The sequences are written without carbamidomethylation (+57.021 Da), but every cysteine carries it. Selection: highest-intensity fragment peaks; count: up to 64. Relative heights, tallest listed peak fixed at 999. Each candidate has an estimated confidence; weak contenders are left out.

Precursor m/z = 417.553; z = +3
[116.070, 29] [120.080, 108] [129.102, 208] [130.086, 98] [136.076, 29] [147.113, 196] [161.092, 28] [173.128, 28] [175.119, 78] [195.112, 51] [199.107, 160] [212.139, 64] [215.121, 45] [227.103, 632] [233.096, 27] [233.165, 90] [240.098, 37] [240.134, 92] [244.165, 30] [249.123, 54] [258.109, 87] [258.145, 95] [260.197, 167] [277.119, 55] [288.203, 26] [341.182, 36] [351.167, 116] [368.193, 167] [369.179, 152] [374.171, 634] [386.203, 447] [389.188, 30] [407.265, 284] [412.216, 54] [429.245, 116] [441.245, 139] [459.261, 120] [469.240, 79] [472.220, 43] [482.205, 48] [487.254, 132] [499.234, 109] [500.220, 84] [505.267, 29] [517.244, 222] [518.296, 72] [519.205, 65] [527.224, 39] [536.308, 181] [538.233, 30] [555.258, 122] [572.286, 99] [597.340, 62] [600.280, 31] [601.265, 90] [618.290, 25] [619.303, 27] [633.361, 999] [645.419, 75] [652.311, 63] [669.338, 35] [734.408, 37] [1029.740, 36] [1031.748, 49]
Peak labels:
y1+	147.113
y2+	260.197
y3+	407.265
y4+	536.308
y5+	633.361
y6+	734.408
b2+	258.145
b3+	386.203
b4+	517.244
b5+	618.290
y1-H2O+	129.102
y1-NH3+	130.086
y4-H2O+	518.296
b2-H2O+	240.134
b3-H2O+	368.193
b3-NH3+	369.179
b4-H2O+	499.234
b4-NH3+	500.220
b5-H2O+	600.280
b5-NH3+	601.265
internal-TP	199.107
internal-PE	227.103
internal-MT	233.096
internal-EQ-H2O	240.098
internal-EF-CO	249.123
internal-EQ	258.109
internal-EF	277.119
internal-PEF	374.171
internal-PEFL	487.254
imm(F)	120.080
Interpretation: KEQMTPEFLK
Confidence in the match: almost certain
Other possibilities: -
Modified residues: none; Chemical formula: C56H91N13O17S; Monoisotopic mass: 1249.6377 Da; Share of listed intensity explained: 74%; Backbone bonds with an ion: 8 of 9; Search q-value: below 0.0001

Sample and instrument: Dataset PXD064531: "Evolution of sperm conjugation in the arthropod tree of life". Sample conditions: organism: Cuerna striata; material: spermatostyles (pooled from several males); extract: SDS-PAGE gel slice, in-gel tryptic digest; fraction: gel slice 4. Proteolysis: trypsin. The peptides were measured on Orbitrap Fusion Lumos.